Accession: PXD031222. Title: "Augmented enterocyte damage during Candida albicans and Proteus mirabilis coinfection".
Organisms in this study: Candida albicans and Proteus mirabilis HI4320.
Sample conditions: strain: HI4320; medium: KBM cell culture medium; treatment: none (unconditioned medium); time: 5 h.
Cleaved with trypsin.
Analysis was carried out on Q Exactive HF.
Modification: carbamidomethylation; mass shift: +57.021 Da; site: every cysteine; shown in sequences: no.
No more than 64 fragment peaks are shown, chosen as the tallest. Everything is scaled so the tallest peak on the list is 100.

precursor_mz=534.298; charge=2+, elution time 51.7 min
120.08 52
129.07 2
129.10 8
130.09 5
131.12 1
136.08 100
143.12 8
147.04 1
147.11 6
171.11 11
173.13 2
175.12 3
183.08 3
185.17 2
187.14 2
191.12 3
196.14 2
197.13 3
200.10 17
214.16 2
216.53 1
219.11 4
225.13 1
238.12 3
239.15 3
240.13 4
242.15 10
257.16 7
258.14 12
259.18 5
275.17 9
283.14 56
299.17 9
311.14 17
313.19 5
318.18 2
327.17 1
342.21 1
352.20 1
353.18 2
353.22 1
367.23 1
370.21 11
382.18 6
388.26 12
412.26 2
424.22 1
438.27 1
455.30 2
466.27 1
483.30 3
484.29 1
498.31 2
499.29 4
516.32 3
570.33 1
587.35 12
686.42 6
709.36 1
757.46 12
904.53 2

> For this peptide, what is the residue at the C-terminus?
Lysine, symbol K.

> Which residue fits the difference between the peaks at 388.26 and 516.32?
Difference 128.06, in line with glutamine (Q) (residue mass 128.06).

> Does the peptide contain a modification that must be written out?
Nope.

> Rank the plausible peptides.
YFAVAQIQK [firm]

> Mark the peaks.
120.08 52 F immonium
129.07 2 unknown
129.10 8 y1-H2O
130.09 5 y1-NH3
131.12 1 unknown
136.08 100 Y immonium
143.12 8 internal-AV-CO
147.04 1 unknown
147.11 6 y1
171.11 11 internal-AV
173.13 2 unknown
175.12 3 unknown
183.08 3 unknown
185.17 2 unknown
187.14 2 unknown
191.12 3 internal-FA-CO
196.14 2 unknown
197.13 3 unknown
200.10 17 internal-AQ
214.16 2 internal-QI-CO
216.53 1 unknown
219.11 4 internal-FA
225.13 1 unknown
238.12 3 unknown
239.15 3 unknown
240.13 4 unknown
242.15 10 internal-QI
257.16 7 y2-H2O
258.14 12 y2-NH3
259.18 5 unknown
275.17 9 y2
283.14 56 a2
299.17 9 internal-VAQ
311.14 17 b2
313.19 5 internal-AQI
318.18 2 internal-FAV
327.17 1 unknown
342.21 1 unknown
352.20 1 unknown
353.18 2 unknown
353.22 1 unknown
367.23 1 unknown
370.21 11 internal-QIQ
382.18 6 b3
388.26 12 y3
412.26 2 internal-VAQI
424.22 1 unknown
438.27 1 unknown
455.30 2 unknown
466.27 1 unknown
483.30 3 unknown
484.29 1 unknown
498.31 2 y4-H2O
499.29 4 y4-NH3
516.32 3 y4
570.33 1 y5-NH3
587.35 12 y5
686.42 6 y6
709.36 1 unknown
757.46 12 y7
904.53 2 y8

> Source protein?
Methionine synthase (metH, B4EYS2, Proteus mirabilis), residues 1186 to 1194.